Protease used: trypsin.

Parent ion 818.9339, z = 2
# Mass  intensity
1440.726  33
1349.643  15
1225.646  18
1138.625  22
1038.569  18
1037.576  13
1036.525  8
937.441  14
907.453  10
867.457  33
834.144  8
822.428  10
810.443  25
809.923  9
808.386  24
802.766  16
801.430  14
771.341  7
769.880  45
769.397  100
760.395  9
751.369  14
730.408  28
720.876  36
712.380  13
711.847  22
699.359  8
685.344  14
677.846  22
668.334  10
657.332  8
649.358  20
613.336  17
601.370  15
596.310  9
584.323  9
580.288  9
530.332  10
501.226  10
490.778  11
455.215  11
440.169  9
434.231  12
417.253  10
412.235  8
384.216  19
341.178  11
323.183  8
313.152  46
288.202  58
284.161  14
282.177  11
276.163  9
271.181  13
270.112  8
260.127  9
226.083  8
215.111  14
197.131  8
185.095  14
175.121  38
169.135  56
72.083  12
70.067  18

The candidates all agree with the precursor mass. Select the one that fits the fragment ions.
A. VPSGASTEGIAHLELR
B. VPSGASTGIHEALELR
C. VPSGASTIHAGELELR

Best fit: B
Totals of matched b and y ions: 16 for A, 23 for B and 16 for C.

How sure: 99%
Labelled peaks:
| m/z | ion |
|---|---|
| 175.121 | y1 |
| 288.202 | y2 |
| 417.253 | y3 |
| 530.332 | y4 |
| 601.370 | y5 |
| 730.408 | y6 |
| 867.457 | y7 |
| 490.778 | y8(2+) |
| 1037.576 | y9 |
| 1138.625 | y10 |
| 1225.646 | y11 |
| 613.336 | y11(2+) |
| 1440.726 | y14 |
| 720.876 | y14(2+) |
| 769.397 | y15(2+) |
| 197.131 | b2 |
| 284.161 | b3 |
| 341.178 | b4 |
| 412.235 | b5 |
| 657.332 | b8 |
| 907.453 | b10 |
| 1036.525 | b11 |
| 1349.643 | b14 |
| 271.181 | y2-NH3 |
| 584.323 | y5-NH3 |
| 712.380 | y6-H2O |
| 668.334 | y13-H2O(2+) |
| 711.847 | y14-H2O(2+) |
| 760.395 | y15-H2O(2+) |
| 323.183 | b4-H2O |
| 169.135 | a2 |
| 809.923 | precursor-H2O(2+) |
| 810.443 | precursor-NH3(2+) |
| 185.095 | internal PS |
| 260.127 | internal AST |
| 313.152 | internal PSGA |
| 501.226 | internal PSGAST |
| 70.067 | imm P |
| 72.083 | imm V |